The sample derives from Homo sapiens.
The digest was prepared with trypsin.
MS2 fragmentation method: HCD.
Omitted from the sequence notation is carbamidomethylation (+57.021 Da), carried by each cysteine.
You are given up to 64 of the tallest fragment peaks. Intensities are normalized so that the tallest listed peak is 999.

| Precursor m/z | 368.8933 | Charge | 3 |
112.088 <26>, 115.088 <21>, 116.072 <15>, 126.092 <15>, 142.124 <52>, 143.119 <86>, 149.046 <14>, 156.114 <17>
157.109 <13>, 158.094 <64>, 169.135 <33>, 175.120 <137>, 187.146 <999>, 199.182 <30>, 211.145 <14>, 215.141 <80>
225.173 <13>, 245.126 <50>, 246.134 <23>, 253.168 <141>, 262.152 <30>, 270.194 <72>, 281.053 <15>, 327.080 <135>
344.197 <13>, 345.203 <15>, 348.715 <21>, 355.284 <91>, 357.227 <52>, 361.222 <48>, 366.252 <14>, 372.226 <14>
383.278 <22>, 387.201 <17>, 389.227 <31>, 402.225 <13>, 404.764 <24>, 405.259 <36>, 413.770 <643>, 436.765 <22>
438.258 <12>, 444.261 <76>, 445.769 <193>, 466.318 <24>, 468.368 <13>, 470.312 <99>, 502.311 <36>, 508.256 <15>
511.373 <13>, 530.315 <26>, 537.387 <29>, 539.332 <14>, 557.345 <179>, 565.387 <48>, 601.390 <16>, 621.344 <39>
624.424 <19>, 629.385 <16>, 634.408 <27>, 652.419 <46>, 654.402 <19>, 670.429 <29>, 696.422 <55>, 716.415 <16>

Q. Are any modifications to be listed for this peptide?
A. Yes, it carries oxidation on M6.

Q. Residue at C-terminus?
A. Arginine [R].

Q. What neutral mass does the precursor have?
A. (m/z − 1.00728) × 3 = 1103.658 Da.

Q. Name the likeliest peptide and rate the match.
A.
1. TLIRIM(+15.99)VSR [99%]

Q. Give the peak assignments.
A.
175.120 y_1
262.152 y_2
361.222 y_3
508.256 y_4
621.344 y_5
389.227 y_6 2+
445.769 y_7 2+
502.311 y_8 2+
215.141 b_2
157.109 y_1-H2O
158.094 y_1-NH3
245.126 y_2-NH3
344.197 y_3-NH3
444.261 y_4-CH4SO
557.345 y_5-CH4SO
357.227 y_6-CH4SO 2+
413.770 y_7-CH4SO 2+
436.765 y_7-H2O 2+
470.312 y_8-CH4SO 2+
466.318 b_4-H2O
187.146 a_2
270.194 int. IR
383.278 int. LIR
530.315 int. IRIM(+15.99)
112.088 immonium R-NH3

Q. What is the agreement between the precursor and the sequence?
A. The computed m/z is 368.8901; the error is therefore +8.6 ppm.

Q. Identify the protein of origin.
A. Annexin A11 (ANXA11, P50995), residues 453 to 461; the same sequence is also encoded elsewhere (other genes: 1).